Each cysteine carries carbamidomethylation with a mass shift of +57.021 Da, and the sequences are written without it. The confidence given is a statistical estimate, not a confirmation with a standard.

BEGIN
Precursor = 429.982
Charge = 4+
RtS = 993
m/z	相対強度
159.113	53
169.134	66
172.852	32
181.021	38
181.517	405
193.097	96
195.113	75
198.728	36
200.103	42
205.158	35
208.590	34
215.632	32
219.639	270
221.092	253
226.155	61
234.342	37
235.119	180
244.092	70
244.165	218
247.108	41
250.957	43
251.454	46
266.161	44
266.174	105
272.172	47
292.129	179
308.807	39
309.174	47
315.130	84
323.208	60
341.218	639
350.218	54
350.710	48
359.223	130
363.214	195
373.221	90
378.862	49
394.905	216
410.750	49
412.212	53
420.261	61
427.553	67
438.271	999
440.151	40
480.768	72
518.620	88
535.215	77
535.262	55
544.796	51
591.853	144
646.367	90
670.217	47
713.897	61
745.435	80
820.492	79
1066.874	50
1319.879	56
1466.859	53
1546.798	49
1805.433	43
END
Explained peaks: 244.17 y2 +PK; 341.22 y3 +P; 438.27 y4 +P; 219.64 y4^2+; 820.49 y8; 410.75 y8^2+; 591.85 y11^2+ +PHK; 394.91 y11^3+; 518.62 y16^3+; 221.09 b2 +YG; 292.13 b3 +A; 535.22 b6 +AGD; 226.16 y2-H2O; 323.21 y3-H2O; 420.26 y4-H2O; 193.10 a2; 195.11 internal PP; 200.10 internal GAA; 235.12 internal PH; 244.09 internal AGD; 266.16 internal HK; 315.13 internal AAGD; 363.21 internal PHK; 646.37 internal PHKPVS
Best hit: YGAAGDPHKPVSVPPPK (99%)
Modified residues: none
Chemical formula: C79H121N21O22
Calculated monoisotopic mass: 1715.8995 Da
Share of listed intensity explained: 65%
Bonds covered: 8 of 16
Source protein: Uncharacterized protein (CHLRE_09g415650v5, A0A2K3DFZ1)
Neutral mass: 1715.899 Da
Order taken from the database: A4-D6, P7-K9, P10-V13, P16-K17

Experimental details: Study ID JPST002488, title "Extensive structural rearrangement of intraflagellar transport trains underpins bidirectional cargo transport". The sample analysed here came from Chlamydomonas reinhardtii. Recorded for this sample: strain: CC-4422 (dhc1b-3, mt+); genotype: dhc1b-3 temperature-sensitive dynein-2 heavy chain mutant; material: cilia; treatment: 34 °C for 10 hours, in situ DSSO cross-linking; medium: Tris-acetate-phosphate (TAP); extract: DSSO cross-linked peptides, size exclusion chromatography fraction; fraction: SEC C4. Protease: trypsin. Recorded on Orbitrap Eclipse.